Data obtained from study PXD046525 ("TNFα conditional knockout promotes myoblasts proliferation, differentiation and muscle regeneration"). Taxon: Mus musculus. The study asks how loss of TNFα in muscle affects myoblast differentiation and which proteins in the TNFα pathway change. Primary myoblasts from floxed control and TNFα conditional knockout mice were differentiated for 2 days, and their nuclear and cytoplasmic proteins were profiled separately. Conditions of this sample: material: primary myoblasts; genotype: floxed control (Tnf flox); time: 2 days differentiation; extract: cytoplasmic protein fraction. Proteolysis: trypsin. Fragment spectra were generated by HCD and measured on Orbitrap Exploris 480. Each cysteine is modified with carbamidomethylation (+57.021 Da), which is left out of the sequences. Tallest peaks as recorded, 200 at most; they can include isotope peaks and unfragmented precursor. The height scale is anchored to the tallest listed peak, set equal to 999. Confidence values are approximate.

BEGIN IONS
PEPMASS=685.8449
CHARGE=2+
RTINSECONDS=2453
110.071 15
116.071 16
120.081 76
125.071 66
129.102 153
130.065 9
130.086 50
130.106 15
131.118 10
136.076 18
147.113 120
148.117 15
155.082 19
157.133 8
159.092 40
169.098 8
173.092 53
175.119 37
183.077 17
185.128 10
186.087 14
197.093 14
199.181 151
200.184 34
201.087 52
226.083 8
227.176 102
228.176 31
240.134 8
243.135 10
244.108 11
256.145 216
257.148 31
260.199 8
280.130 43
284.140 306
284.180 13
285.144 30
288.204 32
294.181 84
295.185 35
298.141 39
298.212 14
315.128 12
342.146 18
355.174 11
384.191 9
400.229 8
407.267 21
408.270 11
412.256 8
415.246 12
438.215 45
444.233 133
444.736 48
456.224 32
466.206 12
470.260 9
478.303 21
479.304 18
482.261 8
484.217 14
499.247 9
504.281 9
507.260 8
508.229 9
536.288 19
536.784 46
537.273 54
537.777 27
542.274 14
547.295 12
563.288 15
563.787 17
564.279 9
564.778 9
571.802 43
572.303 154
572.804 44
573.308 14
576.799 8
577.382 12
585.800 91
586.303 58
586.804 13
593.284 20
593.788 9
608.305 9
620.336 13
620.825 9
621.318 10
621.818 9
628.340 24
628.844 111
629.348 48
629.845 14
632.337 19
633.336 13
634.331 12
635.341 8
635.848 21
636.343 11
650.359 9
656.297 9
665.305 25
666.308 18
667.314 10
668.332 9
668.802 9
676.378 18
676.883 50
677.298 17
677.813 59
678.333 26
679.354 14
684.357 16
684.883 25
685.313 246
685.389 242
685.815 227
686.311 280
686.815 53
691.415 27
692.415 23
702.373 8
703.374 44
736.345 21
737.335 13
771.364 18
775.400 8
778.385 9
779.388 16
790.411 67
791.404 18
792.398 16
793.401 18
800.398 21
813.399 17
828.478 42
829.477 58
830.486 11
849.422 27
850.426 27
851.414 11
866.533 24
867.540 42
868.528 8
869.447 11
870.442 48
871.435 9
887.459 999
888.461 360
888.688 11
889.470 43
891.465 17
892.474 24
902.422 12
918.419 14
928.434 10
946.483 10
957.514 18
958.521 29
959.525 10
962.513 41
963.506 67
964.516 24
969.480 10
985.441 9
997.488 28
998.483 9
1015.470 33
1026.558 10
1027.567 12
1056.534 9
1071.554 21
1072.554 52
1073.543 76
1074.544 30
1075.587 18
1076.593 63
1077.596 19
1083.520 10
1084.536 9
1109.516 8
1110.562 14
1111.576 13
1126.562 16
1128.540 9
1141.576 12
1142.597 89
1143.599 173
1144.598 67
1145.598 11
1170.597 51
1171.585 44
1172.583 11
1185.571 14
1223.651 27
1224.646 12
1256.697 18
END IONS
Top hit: EAPWPSAQSEIR
Reliability: 90%
Modifications: none; Molecular formula: C60H91N17O20; Calculated monoisotopic mass: 1369.6626 Da; Matched intensity: 32%; Bond coverage: 10 of 11; From protein: GTPase-activating protein and VPS9 domain-containing protein 1 (Gapvd1, Q6PAR5); Species: Mus musculus
Matched peaks:
887.459,y8
888.461,y8 isotope
444.233,y8(2+)
585.800,y10(2+)
1073.543,y9
790.411,y7
586.303,y10(2+) isotope
537.273,y9(2+)
173.092,a2
201.087,b2
1170.597,y10
444.736,y8(2+) isotope
870.442,y8-NH3
703.374,y6
889.470,y8 2nd isotope
280.130,b3-H2O
159.092,imm W
298.141,b3
175.119,y1
456.224,a4
288.204,y2
1074.544,y9 isotope
537.777,y9(2+) isotope
632.337,y5
183.077,b2-H2O
484.217,b4
586.804,y10(2+) 2nd isotope
633.336,y5 isotope
466.206,b4-H2O
869.447,y8-H2O
355.174,internal APW
621.318,y11(2+)
504.281,y4
621.818,y11(2+) isotope
384.191,internal PSAQ
576.799,y10-H2O(2+)